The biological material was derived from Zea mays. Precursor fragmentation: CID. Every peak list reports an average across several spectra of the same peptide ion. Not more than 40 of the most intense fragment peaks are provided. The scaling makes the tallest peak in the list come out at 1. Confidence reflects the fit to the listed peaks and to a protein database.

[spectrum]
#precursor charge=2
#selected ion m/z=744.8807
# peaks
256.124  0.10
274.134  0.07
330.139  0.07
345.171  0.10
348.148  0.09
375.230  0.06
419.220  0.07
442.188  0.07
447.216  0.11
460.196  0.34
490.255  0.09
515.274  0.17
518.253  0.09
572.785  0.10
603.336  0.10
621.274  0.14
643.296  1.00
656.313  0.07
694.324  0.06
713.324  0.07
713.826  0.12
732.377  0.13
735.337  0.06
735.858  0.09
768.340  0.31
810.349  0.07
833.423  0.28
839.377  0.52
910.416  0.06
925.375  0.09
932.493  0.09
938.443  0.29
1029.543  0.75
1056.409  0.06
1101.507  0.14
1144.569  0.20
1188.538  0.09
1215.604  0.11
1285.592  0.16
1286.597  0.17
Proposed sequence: TTAADPVTEIDVTR
Conf.: 99%
Modifications: none | Calculated monoisotopic mass: 1487.7468 Da | Bonds covered: 9 of 13 | Residues whose order the peaks leave open: T1-A3, V12-R14
Assignments: 256.124 (b3-H2O); 274.134 (b3); 345.171 (b4); 375.230 (y3); 442.188 (b5-H2O); 460.196 (b5); 490.255 (y4); 515.274 (y9 2+); 572.785 (y10 2+); 603.336 (y5); 656.313 (b7); 732.377 (y6); 735.858 (precursor-H2O 2+); 833.423 (y7); 932.493 (y8); 1029.543 (y9); 1144.569 (y10); 1215.604 (y11)